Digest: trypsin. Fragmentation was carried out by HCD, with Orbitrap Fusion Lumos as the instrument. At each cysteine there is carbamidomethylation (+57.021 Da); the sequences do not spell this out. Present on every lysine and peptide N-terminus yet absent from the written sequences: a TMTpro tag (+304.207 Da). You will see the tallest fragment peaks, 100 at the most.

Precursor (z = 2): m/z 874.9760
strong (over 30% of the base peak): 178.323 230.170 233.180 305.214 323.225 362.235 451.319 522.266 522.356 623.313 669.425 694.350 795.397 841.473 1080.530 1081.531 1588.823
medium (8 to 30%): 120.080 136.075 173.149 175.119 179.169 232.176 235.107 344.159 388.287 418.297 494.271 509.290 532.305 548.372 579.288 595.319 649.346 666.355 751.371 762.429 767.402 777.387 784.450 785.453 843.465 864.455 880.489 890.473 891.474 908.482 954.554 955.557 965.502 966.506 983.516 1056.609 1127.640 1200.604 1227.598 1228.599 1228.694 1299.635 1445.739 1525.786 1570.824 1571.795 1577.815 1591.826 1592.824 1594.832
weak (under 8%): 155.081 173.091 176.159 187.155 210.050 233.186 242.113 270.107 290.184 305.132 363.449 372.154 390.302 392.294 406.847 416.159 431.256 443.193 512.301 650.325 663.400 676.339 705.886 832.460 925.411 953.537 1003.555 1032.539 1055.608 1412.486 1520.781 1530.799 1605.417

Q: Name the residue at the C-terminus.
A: Lysine, symbol K.

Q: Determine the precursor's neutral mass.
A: Using (m/z − 1.00728) × 2, the mass is 1747.937 Da.

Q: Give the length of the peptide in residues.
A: Number of residues: 11.

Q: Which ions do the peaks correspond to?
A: 669.43 (y3+), 451.32 (y1+), 795.40 (b5+), 694.35 (b4+), 305.21 (cleaved tag), 522.36 (y2+), 1080.53 (b8+), 623.31 (b3+), 841.47 (y5+), 522.27 (b2+), 362.24 (b1+), 784.45 (y4+), 908.48 (b6+), 777.39 (b5-H2O+), 494.27 (a2+), 666.36 (a4+), 966.51 (b7+ isotope), 595.32 (a3+), 965.50 (b7+), 880.49 (a6+), 890.47 (b6-H2O+), 1227.60 (b9+), 120.08 (immonium F), 954.55 (y6+), 767.40 (a5+), 155.08 (int(TA-H2O)), 1055.61 (y7+), 676.34 (b4-H2O+), 173.09 (int(TA))

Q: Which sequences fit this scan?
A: GCTATLGN[+0.9840]FAK, probability 0.99